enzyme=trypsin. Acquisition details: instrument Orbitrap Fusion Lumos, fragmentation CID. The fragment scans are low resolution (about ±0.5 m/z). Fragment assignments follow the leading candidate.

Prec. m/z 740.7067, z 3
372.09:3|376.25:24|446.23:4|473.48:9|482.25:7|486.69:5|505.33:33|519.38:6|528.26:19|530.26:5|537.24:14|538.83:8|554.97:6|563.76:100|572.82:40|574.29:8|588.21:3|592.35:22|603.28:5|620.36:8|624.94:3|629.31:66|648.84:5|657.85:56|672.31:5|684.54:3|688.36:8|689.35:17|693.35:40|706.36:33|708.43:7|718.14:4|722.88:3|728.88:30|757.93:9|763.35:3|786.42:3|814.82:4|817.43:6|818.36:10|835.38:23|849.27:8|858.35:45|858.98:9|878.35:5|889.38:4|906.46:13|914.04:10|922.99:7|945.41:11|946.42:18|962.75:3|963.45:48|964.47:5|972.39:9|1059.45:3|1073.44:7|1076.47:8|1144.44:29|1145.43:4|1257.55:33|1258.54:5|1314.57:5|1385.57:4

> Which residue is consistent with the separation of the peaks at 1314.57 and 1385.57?
A difference of 71.00 is observed; it matches alanine (A), residue mass 71.04.

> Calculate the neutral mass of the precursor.
2219.098 Da, from (m/z − 1.00728) × 3.

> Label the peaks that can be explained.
{"y1+": 376.25, "b2+": 446.23, "y7++": 482.25, "y2+": 505.33, "b8-H2O++": 528.26, "b8++": 537.24, "y8++": 538.83, "b9-H2O++": 563.76, "b9++": 572.82, "y3+": 592.35, "b10-H2O++": 620.36, "y10++": 624.94, "b10++": 629.31, "b11-H2O++": 648.84, "b11++": 657.85, "b4+": 672.31, "y4-H2O+": 688.36, "y11++ or y4-NH3+": 689.35, "b12++": 693.35, "y4+": 706.36, "b13++": 757.93, "b5+": 786.42, "b14++": 814.82, "y5-H2O+": 817.43, "y5-NH3+": 818.36, "y5+": 835.38, "b15++": 858.35, "y6-NH3+": 889.38, "y6+": 906.46, "b16-H2O++": 914.04, "b16++": 922.99, "y7-H2O+": 945.41, "y7-NH3+": 946.42, "y7+": 963.45, "y7+ isotope": 964.47, "b7+": 972.39, "b8+": 1073.44, "y8+": 1076.47, "b9+": 1144.44, "b9+ isotope": 1145.43, "b10+": 1257.55, "b10+ isotope": 1258.54, "b11+": 1314.57, "b12+": 1385.57}

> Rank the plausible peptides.
(tmt)-DTPENGETAIGAENSEK(tmt) - confident, 99%

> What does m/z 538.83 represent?
m/z: 538.83 | Ion: y8++ | Description: the last 8 residues (IGAENSEK), charge 2+

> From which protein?
Formin-binding protein 4 (FNBP4, Q8N3X1), residues 478 to 494.

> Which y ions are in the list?
y1, y2, y3, y4, y5, y6, y7, y8 and y10.